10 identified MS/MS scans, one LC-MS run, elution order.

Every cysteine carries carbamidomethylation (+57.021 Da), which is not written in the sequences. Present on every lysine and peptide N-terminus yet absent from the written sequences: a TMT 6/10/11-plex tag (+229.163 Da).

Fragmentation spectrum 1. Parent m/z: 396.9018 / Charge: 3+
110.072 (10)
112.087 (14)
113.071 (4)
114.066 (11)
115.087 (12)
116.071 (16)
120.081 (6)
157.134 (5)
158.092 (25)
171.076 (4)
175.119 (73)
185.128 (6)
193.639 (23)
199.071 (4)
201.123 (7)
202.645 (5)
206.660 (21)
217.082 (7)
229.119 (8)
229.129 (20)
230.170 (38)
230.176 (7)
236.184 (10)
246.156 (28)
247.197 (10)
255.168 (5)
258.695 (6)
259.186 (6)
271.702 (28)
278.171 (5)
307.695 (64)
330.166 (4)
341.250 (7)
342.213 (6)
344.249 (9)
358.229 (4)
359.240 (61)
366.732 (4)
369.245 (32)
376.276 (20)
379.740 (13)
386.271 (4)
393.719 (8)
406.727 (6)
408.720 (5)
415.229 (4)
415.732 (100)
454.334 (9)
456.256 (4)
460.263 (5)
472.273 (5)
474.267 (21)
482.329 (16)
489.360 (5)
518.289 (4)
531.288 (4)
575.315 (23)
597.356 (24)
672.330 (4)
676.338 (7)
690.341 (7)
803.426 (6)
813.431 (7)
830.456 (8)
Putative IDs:
  RLDTDLAR: confident, 99%
What each peak is: 112.087 (imm. R-NH3) | 157.134 (int LA-CO) | 158.092 (y1-NH3) | 175.119 (y1) | 185.128 (int LA) | 193.639 (b1^2) | 199.071 (int DT-H2O) | 201.123 (int LD-CO) | 217.082 (int DT) | 229.119 (int LD) | 229.129 (y2-NH3) | 230.170 (intact tag) | 246.156 (y2) | 307.695 (b3^2) | 330.166 (int LDT) | 342.213 (y3-NH3) | 359.240 (y3) | 386.271 (b1) | 406.727 (b5-H2O^2) | 415.732 (b5^2) | 456.256 (y4-H2O) | 472.273 (b6^2) | 474.267 (y4) | 482.329 (b2-NH3) | 575.315 (y5) | 597.356 (b3-NH3) | 672.330 (y6-H2O) | 690.341 (y6) | 803.426 (y7) | 813.431 (b5-NH3) | 830.456 (b5)

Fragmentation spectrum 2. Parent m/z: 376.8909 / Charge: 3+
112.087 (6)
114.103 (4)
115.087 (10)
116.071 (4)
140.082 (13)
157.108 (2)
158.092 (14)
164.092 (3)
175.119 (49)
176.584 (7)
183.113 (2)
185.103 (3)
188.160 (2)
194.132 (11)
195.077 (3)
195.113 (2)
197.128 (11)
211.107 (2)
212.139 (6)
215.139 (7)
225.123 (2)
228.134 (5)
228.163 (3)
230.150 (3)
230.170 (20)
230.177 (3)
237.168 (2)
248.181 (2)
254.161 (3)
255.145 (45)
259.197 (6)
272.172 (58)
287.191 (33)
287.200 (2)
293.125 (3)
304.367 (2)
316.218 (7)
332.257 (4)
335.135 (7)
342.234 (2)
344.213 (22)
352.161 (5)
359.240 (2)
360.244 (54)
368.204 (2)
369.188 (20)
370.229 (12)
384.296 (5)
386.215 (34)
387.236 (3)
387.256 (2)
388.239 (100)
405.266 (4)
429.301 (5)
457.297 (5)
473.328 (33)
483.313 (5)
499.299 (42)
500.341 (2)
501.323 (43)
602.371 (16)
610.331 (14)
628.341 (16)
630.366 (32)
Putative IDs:
  GTIEINPR: confident, 99%
What each peak is: 112.087 (imm. R-NH3) | 157.108 (y1-H2O) | 158.092 (y1-NH3) | 175.119 (y1) | 197.128 (int TI-H2O) | 215.139 (int TI) | 228.134 (int IN) | 230.170 (intact tag) | 254.161 (y2-H2O) | 255.145 (y2-NH3) | 259.197 (a1) | 272.172 (y2) | 287.191 (b1) | 360.244 (a2) | 368.204 (y3-H2O) | 369.188 (y3-NH3) | 370.229 (b2-H2O) | 386.215 (y3) | 388.239 (b2) | 473.328 (a3) | 483.313 (b3-H2O) | 499.299 (y4) | 501.323 (b3) | 602.371 (a4) | 610.331 (y5-H2O) | 628.341 (y5) | 630.366 (b4)

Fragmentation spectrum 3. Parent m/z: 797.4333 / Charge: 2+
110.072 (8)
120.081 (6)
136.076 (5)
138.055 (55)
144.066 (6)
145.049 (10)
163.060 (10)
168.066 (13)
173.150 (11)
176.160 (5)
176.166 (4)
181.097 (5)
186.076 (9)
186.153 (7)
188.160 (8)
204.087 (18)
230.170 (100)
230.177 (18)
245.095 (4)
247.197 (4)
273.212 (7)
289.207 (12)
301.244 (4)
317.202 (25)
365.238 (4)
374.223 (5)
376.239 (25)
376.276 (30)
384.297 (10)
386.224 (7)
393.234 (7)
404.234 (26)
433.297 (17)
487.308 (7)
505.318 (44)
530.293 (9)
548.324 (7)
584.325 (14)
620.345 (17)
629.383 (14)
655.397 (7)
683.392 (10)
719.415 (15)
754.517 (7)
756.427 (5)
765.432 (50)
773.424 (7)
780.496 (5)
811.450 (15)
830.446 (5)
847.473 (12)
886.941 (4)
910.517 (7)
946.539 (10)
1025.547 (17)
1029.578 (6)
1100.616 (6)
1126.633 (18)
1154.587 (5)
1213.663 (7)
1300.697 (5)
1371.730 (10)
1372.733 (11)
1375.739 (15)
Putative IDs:
  SSPM(ox)VQVDEK: confident, 99%
What each peak is: 230.170 (intact tag) | 289.207 (a1) | 317.202 (b1) | 376.239 (a2) | 376.276 (y1) | 386.224 (b2-H2O) | 404.234 (b2) | 487.308 (y2-H2O) | 505.318 (y2) | 584.325 (b4-CH4SO) | 620.345 (y3) | 683.392 (b5-CH4SO) | 719.415 (y4) | 765.432 (precursor-CH4SO^2) | 811.450 (b6-CH4SO) | 830.446 (y5-NH3) | 847.473 (y5) | 910.517 (b7-CH4SO) | 946.539 (y6) | 1025.547 (b8-CH4SO) | 1029.578 (y7-CH4SO) | 1126.633 (y8-CH4SO) | 1154.587 (b9-CH4SO) | 1213.663 (y9-CH4SO)

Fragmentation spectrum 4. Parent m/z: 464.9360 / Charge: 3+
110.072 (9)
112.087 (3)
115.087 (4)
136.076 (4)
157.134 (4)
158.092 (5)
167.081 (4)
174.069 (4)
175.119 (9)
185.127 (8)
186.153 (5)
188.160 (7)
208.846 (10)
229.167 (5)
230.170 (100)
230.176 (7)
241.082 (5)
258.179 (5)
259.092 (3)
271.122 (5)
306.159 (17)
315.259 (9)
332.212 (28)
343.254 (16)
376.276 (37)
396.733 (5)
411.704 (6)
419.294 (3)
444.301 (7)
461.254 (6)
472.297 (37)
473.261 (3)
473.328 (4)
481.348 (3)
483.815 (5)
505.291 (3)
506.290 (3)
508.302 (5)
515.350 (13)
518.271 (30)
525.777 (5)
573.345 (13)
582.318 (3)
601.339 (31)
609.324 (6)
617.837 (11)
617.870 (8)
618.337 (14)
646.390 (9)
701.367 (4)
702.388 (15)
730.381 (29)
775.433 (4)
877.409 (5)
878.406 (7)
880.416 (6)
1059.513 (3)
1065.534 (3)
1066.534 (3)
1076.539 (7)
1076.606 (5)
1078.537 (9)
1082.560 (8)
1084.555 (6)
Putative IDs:
  LEEEMRK: confident, 99%
What each peak is: 112.087 (imm. R-NH3) | 230.170 (intact tag) | 258.179 (y2-NH3^2) | 315.259 (a1) | 332.212 (y3^2) | 343.254 (b1) | 376.276 (y1) | 396.733 (y4^2) | 444.301 (a2) | 461.254 (y5^2) | 472.297 (b2) | 515.350 (y2-NH3) | 525.777 (y6^2) | 573.345 (a3) | 601.339 (b3) | 646.390 (y3-NH3) | 702.388 (a4) | 730.381 (b4) | 775.433 (y4-NH3)

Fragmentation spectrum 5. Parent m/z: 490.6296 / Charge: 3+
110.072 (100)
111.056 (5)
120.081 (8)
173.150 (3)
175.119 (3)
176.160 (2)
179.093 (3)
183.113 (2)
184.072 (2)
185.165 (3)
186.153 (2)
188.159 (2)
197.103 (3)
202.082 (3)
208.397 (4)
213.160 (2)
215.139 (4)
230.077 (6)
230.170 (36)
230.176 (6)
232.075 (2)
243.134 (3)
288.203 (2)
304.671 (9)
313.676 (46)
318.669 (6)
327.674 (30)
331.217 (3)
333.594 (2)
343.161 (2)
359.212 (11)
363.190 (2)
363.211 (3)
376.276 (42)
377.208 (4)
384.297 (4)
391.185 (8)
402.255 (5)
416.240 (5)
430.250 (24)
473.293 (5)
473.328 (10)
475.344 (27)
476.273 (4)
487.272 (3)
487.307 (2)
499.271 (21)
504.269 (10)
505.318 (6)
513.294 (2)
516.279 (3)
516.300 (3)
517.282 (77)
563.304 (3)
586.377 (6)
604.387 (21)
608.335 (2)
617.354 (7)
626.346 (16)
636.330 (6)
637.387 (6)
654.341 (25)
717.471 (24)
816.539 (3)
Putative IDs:
  EASHVLEVK: confident, 99%
What each peak is: 110.072 (imm. H) | 185.165 (int VL-CO) | 213.160 (int VL) | 215.139 (int LE-CO) | 230.170 (intact tag) | 243.134 (int LE) | 318.669 (b4-H2O^2) | 327.674 (b4^2) | 331.217 (a1) | 359.212 (b1) | 376.276 (y1) | 377.208 (b5^2) | 402.255 (a2) | 430.250 (b2) | 475.344 (y2) | 499.271 (b3-H2O) | 517.282 (b3) | 586.377 (y3-H2O) | 604.387 (y3) | 626.346 (a4) | 636.330 (b4-H2O) | 654.341 (b4) | 717.471 (y4) | 816.539 (y5)

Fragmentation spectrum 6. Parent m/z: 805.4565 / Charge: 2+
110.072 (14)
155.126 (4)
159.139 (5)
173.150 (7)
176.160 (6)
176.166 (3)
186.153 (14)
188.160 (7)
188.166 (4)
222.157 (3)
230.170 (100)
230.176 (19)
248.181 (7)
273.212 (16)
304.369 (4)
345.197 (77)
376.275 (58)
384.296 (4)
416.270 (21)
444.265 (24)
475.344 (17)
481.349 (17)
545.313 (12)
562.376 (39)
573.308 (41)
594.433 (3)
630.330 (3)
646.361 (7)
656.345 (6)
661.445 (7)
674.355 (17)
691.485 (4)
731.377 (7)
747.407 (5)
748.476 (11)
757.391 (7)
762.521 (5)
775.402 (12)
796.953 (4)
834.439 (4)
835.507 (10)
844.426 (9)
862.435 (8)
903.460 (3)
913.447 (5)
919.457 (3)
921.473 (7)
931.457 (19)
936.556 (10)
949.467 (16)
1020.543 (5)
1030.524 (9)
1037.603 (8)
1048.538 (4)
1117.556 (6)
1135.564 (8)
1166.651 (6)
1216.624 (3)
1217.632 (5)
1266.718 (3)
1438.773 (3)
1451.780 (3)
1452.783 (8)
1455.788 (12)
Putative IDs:
  DVETTSSVSVK: confident, 99%
What each peak is: 230.170 (intact tag) | 345.197 (b1) | 376.275 (y1) | 416.270 (a2) | 444.265 (b2) | 475.344 (y2) | 545.313 (a3) | 562.376 (y3) | 573.308 (b3) | 646.361 (a4) | 656.345 (b4-H2O) | 661.445 (y4) | 674.355 (b4) | 747.407 (a5) | 748.476 (y5) | 757.391 (b5-H2O) | 775.402 (b5) | 834.439 (a6) | 835.507 (y6) | 844.426 (b6-H2O) | 862.435 (b6) | 921.473 (a7) | 931.457 (b7-H2O) | 936.556 (y7) | 949.467 (b7) | 1020.543 (a8) | 1030.524 (b8-H2O) | 1037.603 (y8) | 1048.538 (b8) | 1117.556 (b9-H2O) | 1135.564 (b9) | 1166.651 (y9) | 1216.624 (b10-H2O)

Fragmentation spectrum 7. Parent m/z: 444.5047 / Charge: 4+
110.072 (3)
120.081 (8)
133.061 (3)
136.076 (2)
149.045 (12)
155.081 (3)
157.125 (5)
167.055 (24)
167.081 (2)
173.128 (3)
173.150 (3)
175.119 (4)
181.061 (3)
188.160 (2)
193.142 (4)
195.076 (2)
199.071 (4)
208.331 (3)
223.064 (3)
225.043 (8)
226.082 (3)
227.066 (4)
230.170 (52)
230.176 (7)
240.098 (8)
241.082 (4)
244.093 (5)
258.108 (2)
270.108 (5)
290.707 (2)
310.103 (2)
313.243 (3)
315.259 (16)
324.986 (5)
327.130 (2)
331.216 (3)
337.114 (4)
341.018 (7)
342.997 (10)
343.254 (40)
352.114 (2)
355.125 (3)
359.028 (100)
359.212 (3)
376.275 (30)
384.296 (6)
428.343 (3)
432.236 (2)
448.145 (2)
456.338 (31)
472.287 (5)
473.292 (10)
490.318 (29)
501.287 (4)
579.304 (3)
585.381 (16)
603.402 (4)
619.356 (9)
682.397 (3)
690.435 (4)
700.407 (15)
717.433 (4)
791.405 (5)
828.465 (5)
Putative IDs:
  IIEDQQESLNK: confident, 99%
What each peak is: 230.170 (intact tag) | 315.259 (a1) | 343.254 (b1) | 376.275 (y1) | 428.343 (a2) | 456.338 (b2) | 473.292 (y2-NH3) | 490.318 (y2) | 585.381 (b3) | 603.402 (y3) | 682.397 (b4-H2O) | 690.435 (y4) | 700.407 (b4) | 828.465 (b5)

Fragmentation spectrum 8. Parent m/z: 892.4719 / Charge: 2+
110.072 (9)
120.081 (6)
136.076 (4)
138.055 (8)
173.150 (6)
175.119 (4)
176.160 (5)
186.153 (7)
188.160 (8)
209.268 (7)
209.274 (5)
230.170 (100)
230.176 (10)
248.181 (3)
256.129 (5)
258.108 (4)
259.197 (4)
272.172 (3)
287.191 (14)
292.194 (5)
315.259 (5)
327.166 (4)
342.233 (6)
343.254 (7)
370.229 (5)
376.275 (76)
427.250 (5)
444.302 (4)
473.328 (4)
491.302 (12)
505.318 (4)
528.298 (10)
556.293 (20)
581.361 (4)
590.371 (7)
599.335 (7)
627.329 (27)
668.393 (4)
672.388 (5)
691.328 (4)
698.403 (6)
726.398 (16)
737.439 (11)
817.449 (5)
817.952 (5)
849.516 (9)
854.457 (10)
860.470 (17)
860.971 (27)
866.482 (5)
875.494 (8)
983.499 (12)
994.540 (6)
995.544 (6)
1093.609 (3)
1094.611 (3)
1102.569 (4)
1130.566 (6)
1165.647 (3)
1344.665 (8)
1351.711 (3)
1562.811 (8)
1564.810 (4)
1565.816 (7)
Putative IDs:
  GM(ox)GEAVQEFVDK: confident, 99%
What each peak is: 120.081 (imm. F) | 230.170 (intact tag) | 258.108 (int GEA) | 259.197 (a1) | 287.191 (b1) | 370.229 (b2-CH4SO) | 376.275 (y1) | 427.250 (b3-CH4SO) | 491.302 (y2) | 556.293 (b4-CH4SO) | 590.371 (y3) | 627.329 (b5-CH4SO) | 691.328 (b5) | 726.398 (b6-CH4SO) | 737.439 (y4) | 854.457 (b7-CH4SO) | 860.470 (precursor-CH4SO^2) | 860.971 (precursor-CH4SO^2 M+1) | 866.482 (y5) | 983.499 (b8-CH4SO) | 994.540 (y6) | 995.544 (y6 M+1) | 1093.609 (y7) | 1094.611 (y7 M+1) | 1130.566 (b9-CH4SO) | 1344.665 (b11-CH4SO)

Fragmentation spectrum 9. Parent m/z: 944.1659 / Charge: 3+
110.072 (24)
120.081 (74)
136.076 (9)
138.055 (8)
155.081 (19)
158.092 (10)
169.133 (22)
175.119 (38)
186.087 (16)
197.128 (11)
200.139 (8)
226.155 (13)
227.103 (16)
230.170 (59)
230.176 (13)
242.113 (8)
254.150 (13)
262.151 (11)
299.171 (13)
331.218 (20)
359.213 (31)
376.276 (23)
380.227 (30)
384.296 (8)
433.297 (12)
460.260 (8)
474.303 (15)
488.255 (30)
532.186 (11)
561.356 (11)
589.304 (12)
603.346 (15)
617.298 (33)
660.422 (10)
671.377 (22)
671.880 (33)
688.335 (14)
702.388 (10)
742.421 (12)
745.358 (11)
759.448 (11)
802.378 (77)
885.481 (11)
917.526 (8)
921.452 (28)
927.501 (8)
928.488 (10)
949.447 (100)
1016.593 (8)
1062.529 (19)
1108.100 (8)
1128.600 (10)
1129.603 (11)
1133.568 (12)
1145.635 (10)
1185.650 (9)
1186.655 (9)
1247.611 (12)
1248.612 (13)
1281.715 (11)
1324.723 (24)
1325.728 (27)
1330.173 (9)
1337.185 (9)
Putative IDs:
  EEEAGGFIANLEPVSLADREVISR: confident, 99%
What each peak is: 120.081 (imm. F) | 158.092 (y1-NH3) | 169.133 (int PV-CO) | 175.119 (y1) | 186.087 (int AN) | 197.128 (int PV) | 227.103 (int EP) | 230.170 (intact tag) | 262.151 (y2) | 299.171 (int IAN) | 331.218 (a1) | 359.213 (b1) | 380.227 (y6^2) | 460.260 (a2) | 474.303 (y4) | 488.255 (b2) | 589.304 (a3) | 603.346 (y5) | 617.298 (b3) | 671.377 (y12^2) | 671.880 (y12^2 M+1) | 688.335 (b4) | 742.421 (y6-NH3) | 745.358 (b5) | 759.448 (y6) | 802.378 (b6) | 921.452 (a7) | 927.501 (y8-H2O) | 928.488 (y8-NH3) | 949.447 (b7) | 1062.529 (b8) | 1128.600 (y10-NH3) | 1129.603 (y10-NH3 M+1) | 1133.568 (b9) | 1145.635 (y10) | 1247.611 (b10) | 1248.612 (b10 M+1) | 1324.723 (y12-NH3) | 1325.728 (y12-NH3 M+1)

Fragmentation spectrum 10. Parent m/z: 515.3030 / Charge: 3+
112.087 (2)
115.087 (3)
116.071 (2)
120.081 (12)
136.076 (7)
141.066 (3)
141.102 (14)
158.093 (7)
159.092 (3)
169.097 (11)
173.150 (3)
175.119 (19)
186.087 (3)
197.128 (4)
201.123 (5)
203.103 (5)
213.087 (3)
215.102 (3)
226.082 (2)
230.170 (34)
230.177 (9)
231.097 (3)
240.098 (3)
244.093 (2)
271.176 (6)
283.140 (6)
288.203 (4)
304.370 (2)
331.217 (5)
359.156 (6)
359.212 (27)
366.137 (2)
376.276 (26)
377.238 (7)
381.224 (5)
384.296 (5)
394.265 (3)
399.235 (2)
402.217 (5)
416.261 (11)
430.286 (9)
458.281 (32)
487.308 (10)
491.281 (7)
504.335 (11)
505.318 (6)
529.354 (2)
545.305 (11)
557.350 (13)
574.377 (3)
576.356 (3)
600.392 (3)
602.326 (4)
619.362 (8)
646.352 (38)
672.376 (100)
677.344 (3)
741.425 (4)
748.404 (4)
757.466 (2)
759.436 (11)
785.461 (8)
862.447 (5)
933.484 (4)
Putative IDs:
  EVVDILTEQLR: confident, 99%
What each peak is: 112.087 (imm. R-NH3) | 158.093 (y1-NH3) | 175.119 (y1) | 203.103 (int TE-CO) | 213.087 (int TE-H2O) | 215.102 (int VD) | 230.170 (intact tag) | 231.097 (int TE) | 271.176 (y2-NH3) | 288.203 (y2) | 331.217 (a1) | 359.156 (int TEQ) | 359.212 (b1) | 399.235 (y3-NH3) | 416.261 (y3) | 430.286 (a2) | 458.281 (b2) | 529.354 (a3) | 545.305 (y4) | 557.350 (b3) | 646.352 (y5) | 672.376 (b4) | 741.425 (y6-H2O) | 757.466 (a5) | 759.436 (y6) | 785.461 (b5)

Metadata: The analysed material came from Homo sapiens. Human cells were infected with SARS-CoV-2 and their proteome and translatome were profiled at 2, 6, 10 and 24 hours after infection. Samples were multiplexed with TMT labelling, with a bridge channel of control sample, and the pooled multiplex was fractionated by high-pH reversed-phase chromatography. Experimental condition: run type: fraction series; material: cells; fraction: 3. The protease used was trypsin. Instrument: Q Exactive HF (fragmentation by HCD).